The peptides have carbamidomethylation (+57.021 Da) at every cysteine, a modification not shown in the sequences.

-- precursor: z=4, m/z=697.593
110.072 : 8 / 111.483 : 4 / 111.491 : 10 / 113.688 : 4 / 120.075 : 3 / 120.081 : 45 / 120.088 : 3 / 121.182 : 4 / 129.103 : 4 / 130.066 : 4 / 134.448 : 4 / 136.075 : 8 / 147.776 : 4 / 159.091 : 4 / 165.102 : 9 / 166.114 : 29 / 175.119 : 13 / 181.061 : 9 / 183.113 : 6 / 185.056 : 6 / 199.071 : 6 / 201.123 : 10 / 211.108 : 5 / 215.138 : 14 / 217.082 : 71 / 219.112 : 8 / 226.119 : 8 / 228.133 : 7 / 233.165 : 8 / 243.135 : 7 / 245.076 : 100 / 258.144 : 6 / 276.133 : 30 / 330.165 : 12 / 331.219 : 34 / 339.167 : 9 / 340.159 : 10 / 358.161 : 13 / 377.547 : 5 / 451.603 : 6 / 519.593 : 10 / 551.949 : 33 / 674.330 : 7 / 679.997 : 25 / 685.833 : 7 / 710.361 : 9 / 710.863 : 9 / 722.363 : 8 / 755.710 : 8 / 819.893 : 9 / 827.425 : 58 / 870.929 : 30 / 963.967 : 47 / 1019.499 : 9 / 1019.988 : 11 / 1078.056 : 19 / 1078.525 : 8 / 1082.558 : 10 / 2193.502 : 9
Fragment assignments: 175.119 (y1), 331.219 (y2), 166.114 (y2 2+), 710.361 (y13 2+), 519.593 (y14 3+), 827.425 (y15 2+), 551.949 (y15 3+), 870.929 (y16 2+), 963.967 (y17 2+), 245.076 (b2), 358.161 (b3), 674.330 (y6-NH3), 1019.499 (y18-NH3 2+), 217.082 (a2), 330.165 (a3), 215.138 (internal TI), 228.133 (internal QV), 243.135 (internal EI), 276.133 (internal FQ), 110.072 (immonium H), 120.081 (immonium F), 159.091 (immonium W), 710.863 (y13 2+ isotope)
Peptide: DEIFQVQWSPHNETILASSGTDRR selected as M+1
Conf.: fairly confident, 90%
Modifications: none
Molecular formula: C120H184N36O41
Monoisotopic mass: 2785.3420 Da
Matched intensity: 68%
Cleavages seen: 9 of 23
Protein: Histone-binding protein RBBP4 (RBBP4, Q09028)
Residues: 318-341
Neutral mass: 2786.343 Da (M+1 peak)
Order taken from the database: D1-E2, F4-Q7, N12-D22

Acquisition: Origin (species): Homo sapiens. For digestion, trypsin was used. Precursors were fragmented using HCD.